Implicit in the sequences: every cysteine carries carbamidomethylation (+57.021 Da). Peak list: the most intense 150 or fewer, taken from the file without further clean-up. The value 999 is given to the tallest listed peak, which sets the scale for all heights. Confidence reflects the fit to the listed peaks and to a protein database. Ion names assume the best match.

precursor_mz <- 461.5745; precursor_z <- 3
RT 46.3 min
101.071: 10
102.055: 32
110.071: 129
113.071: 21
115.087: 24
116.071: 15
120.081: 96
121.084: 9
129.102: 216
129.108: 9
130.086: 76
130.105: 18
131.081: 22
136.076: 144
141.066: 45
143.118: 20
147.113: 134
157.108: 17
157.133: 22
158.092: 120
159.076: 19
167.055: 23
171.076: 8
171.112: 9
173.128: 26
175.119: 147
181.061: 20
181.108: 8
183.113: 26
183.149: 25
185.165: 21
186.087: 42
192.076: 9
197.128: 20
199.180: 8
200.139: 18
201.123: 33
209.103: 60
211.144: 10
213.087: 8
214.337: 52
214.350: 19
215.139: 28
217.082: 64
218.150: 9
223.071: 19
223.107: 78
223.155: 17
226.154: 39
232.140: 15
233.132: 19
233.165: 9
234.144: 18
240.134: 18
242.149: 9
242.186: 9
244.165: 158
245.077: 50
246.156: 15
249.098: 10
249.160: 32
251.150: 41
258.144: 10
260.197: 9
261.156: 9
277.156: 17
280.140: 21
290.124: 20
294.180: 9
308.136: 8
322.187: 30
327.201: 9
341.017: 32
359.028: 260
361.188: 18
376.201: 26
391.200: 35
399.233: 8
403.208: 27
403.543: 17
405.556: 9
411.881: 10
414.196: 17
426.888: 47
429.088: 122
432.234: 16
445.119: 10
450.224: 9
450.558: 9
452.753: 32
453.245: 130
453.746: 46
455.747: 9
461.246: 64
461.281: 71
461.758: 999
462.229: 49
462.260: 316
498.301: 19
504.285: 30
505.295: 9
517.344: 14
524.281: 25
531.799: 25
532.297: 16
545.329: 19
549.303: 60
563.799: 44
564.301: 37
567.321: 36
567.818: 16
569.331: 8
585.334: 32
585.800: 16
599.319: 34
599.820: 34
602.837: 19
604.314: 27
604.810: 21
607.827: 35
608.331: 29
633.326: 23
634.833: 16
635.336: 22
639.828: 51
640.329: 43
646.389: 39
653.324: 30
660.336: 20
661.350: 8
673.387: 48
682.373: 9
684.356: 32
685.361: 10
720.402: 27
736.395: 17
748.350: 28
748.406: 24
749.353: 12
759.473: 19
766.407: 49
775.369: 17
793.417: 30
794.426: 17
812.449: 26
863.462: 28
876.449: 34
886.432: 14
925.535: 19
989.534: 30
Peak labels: [(102.055, "immonium E"), (110.071, "immonium H"), (129.102, "y1-H2O"), (130.086, "y1-NH3"), (130.105, "y1-H2O isotope"), (147.113, "y1"), (158.092, "a2"), (186.087, "b2"), (226.154, "y2-H2O"), (244.165, "y2"), (280.140, "int. AAH"), (322.187, "int. AHL"), (327.201, "y3-CH4SO"), (376.201, "y9 3+"), (391.200, "y3"), (504.285, "y4"), (531.799, "y9-CH4SO 2+"), (532.297, "y9-CH4SO 2+ isotope"), (563.799, "y9 2+"), (564.301, "y9 2+ isotope"), (567.321, "y10-CH4SO 2+"), (567.818, "y10-CH4SO 2+ isotope"), (569.331, "y5-CH4SO"), (599.319, "y10 2+"), (599.820, "y10 2+ isotope"), (602.837, "y11-CH4SO 2+"), (633.326, "y5"), (634.833, "y11 2+"), (635.336, "y11 2+ isotope"), (684.356, "y6-CH4SO"), (685.361, "y6-CH4SO isotope"), (748.350, "y6"), (749.353, "y6 isotope"), (812.449, "y7-CH4SO"), (876.449, "y7"), (925.535, "y8-CH4SO"), (989.534, "y8")]
Candidate: NAAHLKDELM[+15.9949]PK
Confidence in the match: very strong, 99%
Monoisotopic mass: 1381.7024 Da
Intensity explained: 26%
Observed mass: 1381.702 Da
Residues whose order the peaks leave open: none

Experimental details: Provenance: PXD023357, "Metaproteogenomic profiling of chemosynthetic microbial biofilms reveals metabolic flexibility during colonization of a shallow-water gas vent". Conditions of this sample: organism: microbial mat metagenome (Epsilon- and Gammaproteobacteria); material: filamentous microbial biofilm; setting: shallow-water marine gas vent, about 3 m depth; extract: total protein, Laemmli buffer and urea, in-gel trypsin digest; method: label-free nanoLC-MS/MS, C18, Q Exactive HF, data-dependent acquisition. Peptides were produced with trypsin as the protease.